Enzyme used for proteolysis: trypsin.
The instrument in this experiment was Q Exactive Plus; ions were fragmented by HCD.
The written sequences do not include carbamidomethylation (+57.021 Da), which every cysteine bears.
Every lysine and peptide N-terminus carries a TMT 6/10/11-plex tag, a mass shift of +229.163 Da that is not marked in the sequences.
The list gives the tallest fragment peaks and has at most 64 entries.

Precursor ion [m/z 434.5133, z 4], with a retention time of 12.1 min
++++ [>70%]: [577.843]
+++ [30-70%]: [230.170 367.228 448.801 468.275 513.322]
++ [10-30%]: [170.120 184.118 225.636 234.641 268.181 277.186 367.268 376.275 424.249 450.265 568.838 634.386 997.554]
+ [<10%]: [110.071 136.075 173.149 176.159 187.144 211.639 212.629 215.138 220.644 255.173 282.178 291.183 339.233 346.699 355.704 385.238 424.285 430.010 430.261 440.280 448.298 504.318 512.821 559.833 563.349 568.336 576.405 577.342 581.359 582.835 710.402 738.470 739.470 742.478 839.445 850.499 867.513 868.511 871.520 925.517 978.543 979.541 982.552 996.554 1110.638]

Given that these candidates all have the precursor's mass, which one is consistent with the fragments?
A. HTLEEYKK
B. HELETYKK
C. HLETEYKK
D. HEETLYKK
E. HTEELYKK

A, HTLEEYKK. The b and y ion matches total 15 for A, 6 for B, 9 for C, 6 for D and 9 for E.

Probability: 99%
Ion assignments: immonium H 110.071 | immonium Y 136.075 | b1++ 184.118 | TL-CO internal 187.144 | TL internal 215.138 | b2-H2O++ 225.636 | tag ion 230.170 | b2++ 234.641 | b3-H2O++ 282.178 | b3++ 291.183 | a1 339.233 | b4-H2O++ 346.699 | b4++ 355.704 | b1 367.228 | y2++ 367.268 | y1 376.275 | precursor-H2O++++ 430.010 | precursor-NH3++++ 430.261 | a2 440.280 | y3++ 448.801 | b2-H2O 450.265 | b2 468.275 | y4-H2O++ 504.318 | y4++ 513.322 | b3-H2O 563.349 | y5-H2O++ 568.838 | y5++ 577.843 | b3 581.359 | y6++ 634.386 | b4 710.402 | b5 839.445